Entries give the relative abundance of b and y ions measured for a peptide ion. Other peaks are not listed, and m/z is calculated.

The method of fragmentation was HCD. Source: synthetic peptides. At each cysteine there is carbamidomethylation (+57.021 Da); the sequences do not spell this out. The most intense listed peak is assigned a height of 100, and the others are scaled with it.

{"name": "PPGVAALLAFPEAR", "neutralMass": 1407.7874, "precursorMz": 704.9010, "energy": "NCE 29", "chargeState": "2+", "data": [[1311.74,31,"y13"],[1214.69,30,"y12"],[1163.65,25,"b12"],[1058.60,61,"y10"],[987.56,50,"y9"],[937.55,17,"b10"],[916.53,59,"y8"],[803.44,100,"y7"],[790.48,16,"b9"],[719.45,22,"b8"],[690.36,90,"y6"],[656.37,95,"y13++"],[619.32,52,"y5"],[606.36,38,"b7"],[493.28,26,"b6"],[472.25,39,"y4"],[422.24,38,"b5"],[351.20,85,"b4"],[252.13,22,"b3"],[246.16,85,"y2"],[195.11,11,"b2"],[175.12,38,"y1"]]}

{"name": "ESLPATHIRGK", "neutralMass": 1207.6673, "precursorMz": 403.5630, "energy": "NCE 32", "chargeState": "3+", "data": [[879.52,9,"y8"],[782.46,39,"y7"],[711.43,49,"y6"],[610.38,35,"y5"],[496.80,3,"y9++"],[473.32,32,"y4"],[440.26,100,"y8++"],[391.74,34,"y7++"],[360.24,11,"y3"],[356.22,33,"y6++"],[305.69,27,"y5++"],[217.08,4,"b2"],[204.13,3,"y2"],[147.11,2,"y1"]]}

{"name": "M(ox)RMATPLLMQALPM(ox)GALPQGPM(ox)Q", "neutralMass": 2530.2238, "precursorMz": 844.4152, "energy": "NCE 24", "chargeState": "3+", "data": [[1373.71,45,"b12"],[1260.63,7,"b11"],[1193.08,12,"b22++"],[1158.53,67,"y11"],[1061.53,14,"b9"],[930.49,29,"b8"],[929.97,19,"b17++"],[914.44,6,"y9"],[873.43,12,"b16++"],[817.41,9,"b7"],[786.38,9,"y7"],[687.36,17,"b12++"],[673.30,67,"y6"],[630.82,100,"b11++"],[607.27,13,"b5"],[595.30,31,"b10++"],[531.27,17,"b9++"],[465.75,13,"b8++"],[448.19,28,"y4"],[391.16,23,"y3"],[147.08,47,"y1"]]}